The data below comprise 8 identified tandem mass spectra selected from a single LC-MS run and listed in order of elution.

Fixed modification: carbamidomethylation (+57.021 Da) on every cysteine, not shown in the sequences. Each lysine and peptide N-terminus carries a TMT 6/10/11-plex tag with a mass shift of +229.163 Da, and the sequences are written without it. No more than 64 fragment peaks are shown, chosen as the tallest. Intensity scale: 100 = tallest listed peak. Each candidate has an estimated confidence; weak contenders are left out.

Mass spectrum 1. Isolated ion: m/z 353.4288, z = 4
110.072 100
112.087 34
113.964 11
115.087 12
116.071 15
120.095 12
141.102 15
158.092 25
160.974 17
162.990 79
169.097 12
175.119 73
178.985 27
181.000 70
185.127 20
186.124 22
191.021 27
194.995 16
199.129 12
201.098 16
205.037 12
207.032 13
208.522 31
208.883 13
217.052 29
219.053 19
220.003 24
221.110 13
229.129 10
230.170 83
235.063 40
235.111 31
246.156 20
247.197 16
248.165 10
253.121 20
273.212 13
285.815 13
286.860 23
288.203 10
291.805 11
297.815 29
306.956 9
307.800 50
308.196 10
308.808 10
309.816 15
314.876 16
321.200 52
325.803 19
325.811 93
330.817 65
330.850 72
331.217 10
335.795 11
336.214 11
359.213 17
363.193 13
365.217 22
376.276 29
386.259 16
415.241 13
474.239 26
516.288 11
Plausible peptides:
  EDPDGEHARR - 98%
Calculated mass: 1409.6850 Da; Explained intensity: 23%; Observed mass: 1409.686 Da
Assignments:
110.07,imm. H
230.17,whole tag
175.12,y1+
112.09,imm. R-NH3
474.24,b2+
158.09,y1-NH3+
359.21,b1+
363.19,y6++
331.22,y2+

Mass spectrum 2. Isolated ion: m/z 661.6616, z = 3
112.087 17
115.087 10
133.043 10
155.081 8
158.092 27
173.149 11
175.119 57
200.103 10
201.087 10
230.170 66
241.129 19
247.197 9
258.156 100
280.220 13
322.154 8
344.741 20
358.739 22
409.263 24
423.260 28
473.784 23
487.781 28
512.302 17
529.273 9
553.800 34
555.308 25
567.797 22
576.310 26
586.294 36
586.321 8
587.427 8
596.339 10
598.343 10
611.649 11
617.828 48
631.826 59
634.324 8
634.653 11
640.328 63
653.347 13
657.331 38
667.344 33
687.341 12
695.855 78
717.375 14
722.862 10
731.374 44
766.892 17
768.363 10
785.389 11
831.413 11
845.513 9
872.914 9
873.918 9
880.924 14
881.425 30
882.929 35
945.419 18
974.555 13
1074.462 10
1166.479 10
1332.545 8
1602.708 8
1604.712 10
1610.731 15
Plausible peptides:
  KEEECQAGAAEM[Oxidation]R - 99%
Calculated mass: 1981.9603 Da; Explained intensity: 62%; Observed mass: 1981.963 Da
Assignments:
258.16,y2-CH4SO+
695.86,b8++
230.17,whole tag
640.33,precursor-CH4SO+++
631.83,b6++
175.12,y1+
731.37,b9++
657.33,y7-CH4SO+
586.29,y6-CH4SO+
667.34,b7++
487.78,b4++
423.26,b3++
158.09,y1-NH3+
567.80,b5++
358.74,b2++
945.42,y9-CH4SO+
766.89,b10++
112.09,imm. R-NH3
974.56,b4+
687.34,b8-NH3++
831.41,b11++
785.39,y8-CH4SO+
200.10,internal AGA
722.86,b9-NH3++
1074.46,y10-CH4SO+
133.04,imm. C(cam)
529.27,y5-CH4SO+
845.51,b3+
322.15,y2+
587.43,b1+
1332.55,y12-CH4SO+

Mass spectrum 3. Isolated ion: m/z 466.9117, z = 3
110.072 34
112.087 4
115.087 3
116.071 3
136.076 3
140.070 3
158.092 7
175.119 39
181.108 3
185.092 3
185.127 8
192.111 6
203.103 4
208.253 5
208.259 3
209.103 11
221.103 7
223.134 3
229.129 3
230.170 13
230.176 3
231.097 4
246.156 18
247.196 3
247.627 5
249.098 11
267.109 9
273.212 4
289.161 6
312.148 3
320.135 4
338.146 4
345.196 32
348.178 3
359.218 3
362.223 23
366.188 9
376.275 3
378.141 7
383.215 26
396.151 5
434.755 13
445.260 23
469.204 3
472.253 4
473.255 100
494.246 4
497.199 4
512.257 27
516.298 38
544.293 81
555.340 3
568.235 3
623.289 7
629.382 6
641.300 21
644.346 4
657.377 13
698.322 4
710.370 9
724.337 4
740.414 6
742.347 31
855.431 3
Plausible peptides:
  DQALTEEHAR - 99%
Calculated mass: 1397.7102 Da; Explained intensity: 84%; Observed mass: 1397.713 Da
Assignments:
473.26,b2+
544.29,b3+
175.12,y1+
516.30,a3+
110.07,imm. H
345.20,b1+
742.35,y6+
512.26,y4+
383.22,y3+
445.26,a2+
641.30,y5+
246.16,y2+
230.17,whole tag
657.38,b4+
209.10,internal HA
249.10,internal EH-H2O
366.19,y3-NH3+
267.11,internal EH
185.13,internal AL
623.29,y5-H2O+
378.14,internal EEH-H2O
158.09,y1-NH3+
629.38,a4+
740.41,b5-H2O+
192.11,y3++
396.15,internal EEH
247.63,y4-H2O++
231.10,internal TE
203.10,internal TE-CO
494.25,y4-H2O+
320.14,internal EHA-H2O
338.15,internal EHA
112.09,imm. R-NH3
497.20,internal TEEH
724.34,y6-H2O+
855.43,y7+
181.11,internal HA-CO
312.15,y5-H2O++
229.13,y2-NH3+

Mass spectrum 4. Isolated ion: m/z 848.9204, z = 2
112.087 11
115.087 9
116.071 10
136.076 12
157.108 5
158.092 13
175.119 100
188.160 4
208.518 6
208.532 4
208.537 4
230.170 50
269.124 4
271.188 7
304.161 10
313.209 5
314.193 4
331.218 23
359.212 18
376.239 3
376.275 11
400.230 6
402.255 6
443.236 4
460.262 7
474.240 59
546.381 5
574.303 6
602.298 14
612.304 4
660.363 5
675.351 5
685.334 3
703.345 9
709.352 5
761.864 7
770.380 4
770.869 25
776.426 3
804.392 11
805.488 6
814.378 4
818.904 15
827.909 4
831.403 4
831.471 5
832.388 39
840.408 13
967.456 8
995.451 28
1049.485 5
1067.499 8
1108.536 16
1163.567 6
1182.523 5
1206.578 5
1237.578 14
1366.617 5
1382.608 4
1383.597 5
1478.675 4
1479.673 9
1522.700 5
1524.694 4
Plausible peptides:
  EDQTEYLEERR - 99%
Calculated mass: 1695.8267 Da; Explained intensity: 70%; Observed mass: 1695.826 Da
Assignments:
175.12,y1+
474.24,b2+
230.17,whole tag
832.39,b5+
995.45,b6+
331.22,y2+
359.21,b1+
1108.54,b7+
602.30,b3+
1237.58,b8+
158.09,y1-NH3+
840.41,precursor-NH3++
136.08,imm. Y
112.09,imm. R-NH3
804.39,a5+
703.35,b4+
967.46,a6+
460.26,y3+
761.86,b10++
574.30,a3+
675.35,a4+
313.21,y2-H2O+
157.11,y1-H2O+
1366.62,b9+
1206.58,y9-NH3+
814.38,b5-H2O+
314.19,y2-NH3+
612.30,y9++
443.24,y3-NH3+
685.33,b4-H2O+

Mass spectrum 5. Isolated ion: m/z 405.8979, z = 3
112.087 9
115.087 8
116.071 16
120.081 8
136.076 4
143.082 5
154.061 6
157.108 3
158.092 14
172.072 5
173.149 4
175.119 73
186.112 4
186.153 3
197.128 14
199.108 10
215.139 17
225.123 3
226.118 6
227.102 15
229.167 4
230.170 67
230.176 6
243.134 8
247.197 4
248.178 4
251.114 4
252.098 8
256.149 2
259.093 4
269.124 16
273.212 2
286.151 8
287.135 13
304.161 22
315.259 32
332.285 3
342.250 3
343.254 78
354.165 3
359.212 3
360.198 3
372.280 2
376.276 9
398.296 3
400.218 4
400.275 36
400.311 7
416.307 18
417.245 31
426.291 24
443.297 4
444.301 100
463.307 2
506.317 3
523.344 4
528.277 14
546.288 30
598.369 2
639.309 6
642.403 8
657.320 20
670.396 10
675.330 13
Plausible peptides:
  LTPEEIER - 95%
  LTPEELER - 5%
The sequence fits with Ile and with Leu.
Calculated mass: 1214.6710 Da; Explained intensity: 75%; Observed mass: 1214.672 Da
Assignments, taking the likeliest candidate:
444.30,b2+
343.25,b1+
175.12,y1+
230.17,whole tag
315.26,a1+
417.25,y3+
546.29,y4+
426.29,b2-H2O+
304.16,y2+
657.32,y5-H2O+
416.31,a2+
215.14,internal EI-CO
227.10,internal PE
158.09,y1-NH3+
528.28,y4-H2O+
675.33,y5+
287.14,y2-NH3+
670.40,b4+
199.11,internal TP
112.09,imm. R-NH3
642.40,a4+
243.13,internal EI
286.15,y2-H2O+
259.09,internal EE
523.34,b3-H2O+
400.22,precursor-NH3+++
225.12,internal EI-H2O
157.11,y1-H2O+

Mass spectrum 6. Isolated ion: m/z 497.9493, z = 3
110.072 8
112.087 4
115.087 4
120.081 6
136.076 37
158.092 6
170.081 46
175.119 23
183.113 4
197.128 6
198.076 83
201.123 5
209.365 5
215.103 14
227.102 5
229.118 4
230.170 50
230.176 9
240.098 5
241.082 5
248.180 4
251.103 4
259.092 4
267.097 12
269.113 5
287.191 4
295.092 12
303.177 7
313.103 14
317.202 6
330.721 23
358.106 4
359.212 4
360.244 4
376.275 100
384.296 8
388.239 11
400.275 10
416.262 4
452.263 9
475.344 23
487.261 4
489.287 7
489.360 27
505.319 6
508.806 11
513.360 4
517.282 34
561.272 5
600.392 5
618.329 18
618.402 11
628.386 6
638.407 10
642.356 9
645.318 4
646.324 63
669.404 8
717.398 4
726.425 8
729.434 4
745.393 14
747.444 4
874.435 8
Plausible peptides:
  SAEEVEEIK - 99%
Calculated mass: 1490.8234 Da; Explained intensity: 42%; Observed mass: 1490.826 Da
Assignments:
376.28,y1+
646.32,b4+
230.17,whole tag
517.28,b3+
489.36,y2+
618.33,a4+
745.39,b5+
618.40,y3+
388.24,b2+
874.44,b6+
489.29,a3+
317.20,b1+
600.39,y3-H2O+
747.44,y4+
360.24,a2+
729.43,y4-H2O+
717.40,a5+

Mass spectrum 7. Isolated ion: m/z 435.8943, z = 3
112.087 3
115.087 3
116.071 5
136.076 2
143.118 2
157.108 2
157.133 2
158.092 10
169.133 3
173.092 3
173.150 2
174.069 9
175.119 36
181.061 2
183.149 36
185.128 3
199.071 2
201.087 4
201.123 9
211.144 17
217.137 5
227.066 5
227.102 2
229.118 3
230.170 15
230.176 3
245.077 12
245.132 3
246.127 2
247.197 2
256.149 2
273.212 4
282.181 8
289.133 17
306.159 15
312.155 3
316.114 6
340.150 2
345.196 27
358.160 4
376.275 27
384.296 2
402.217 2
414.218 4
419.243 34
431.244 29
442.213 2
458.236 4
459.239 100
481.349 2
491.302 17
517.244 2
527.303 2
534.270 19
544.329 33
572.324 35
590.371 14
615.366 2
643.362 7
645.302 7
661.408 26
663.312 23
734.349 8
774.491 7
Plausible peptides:
  DNLAEDIMR - 99%
Calculated mass: 1304.6597 Da; Explained intensity: 70%; Observed mass: 1304.661 Da
Assignments:
459.24,b2+
175.12,y1+
572.32,b3+
419.24,y3+
544.33,a3+
431.24,a2+
345.20,b1+
663.31,y5+
534.27,y4+
289.13,y2-NH3+
306.16,y2+
230.17,whole tag
245.08,internal ED
158.09,y1-NH3+
201.12,internal DI-CO
734.35,y6+
643.36,b4+
645.30,y5-H2O+
316.11,internal AED
217.14,internal IM-CO
227.07,internal ED-H2O
201.09,internal AE
358.16,internal EDI
173.09,internal AE-CO
112.09,imm. R-NH3
229.12,internal DI
185.13,internal LA
245.13,internal IM
615.37,a4+
517.24,y4-NH3+
402.22,y3-NH3+
340.15,internal EDI-H2O
442.21,b2-NH3+
157.13,internal LA-CO
157.11,y1-H2O+

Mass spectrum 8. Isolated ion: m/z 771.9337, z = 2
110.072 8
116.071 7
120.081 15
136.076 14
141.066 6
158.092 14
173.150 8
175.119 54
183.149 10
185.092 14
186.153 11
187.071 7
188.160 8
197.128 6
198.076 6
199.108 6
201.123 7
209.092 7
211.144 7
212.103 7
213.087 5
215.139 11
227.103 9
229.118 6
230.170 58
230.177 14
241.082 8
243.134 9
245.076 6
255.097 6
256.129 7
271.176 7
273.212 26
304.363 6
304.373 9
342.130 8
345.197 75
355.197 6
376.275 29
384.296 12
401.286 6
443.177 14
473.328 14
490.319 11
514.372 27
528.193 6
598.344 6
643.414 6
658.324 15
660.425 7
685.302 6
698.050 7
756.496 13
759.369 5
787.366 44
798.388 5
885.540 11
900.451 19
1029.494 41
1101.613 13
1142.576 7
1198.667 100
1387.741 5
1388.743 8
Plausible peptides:
  DPSEEIEILLR - 99%
Calculated mass: 1541.8504 Da; Explained intensity: 61%; Observed mass: 1541.853 Da
Assignments:
1198.67,y10+
345.20,b1+
230.17,whole tag
175.12,y1+
787.37,b5+
1029.49,b7+
514.37,y4+
900.45,b6+
658.32,b4+
158.09,y1-NH3+
443.18,internal PSEE
185.09,internal PS
1101.61,y9+
756.50,y6+
885.54,y7+
215.14,internal EI-CO
243.13,internal EI
1142.58,b8+
271.18,y2-NH3+
685.30,internal PSEEIE
401.29,y3+
643.41,y5+
759.37,a5+

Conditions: Species of origin: Homo sapiens. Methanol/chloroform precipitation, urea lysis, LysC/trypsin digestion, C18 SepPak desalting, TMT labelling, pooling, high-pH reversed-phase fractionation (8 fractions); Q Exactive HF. Experimental condition: run type: fraction series; material: cells; fraction: 1. Proteins were digested with trypsin. Mass spectrometer Q Exactive HF, fragmentation HCD.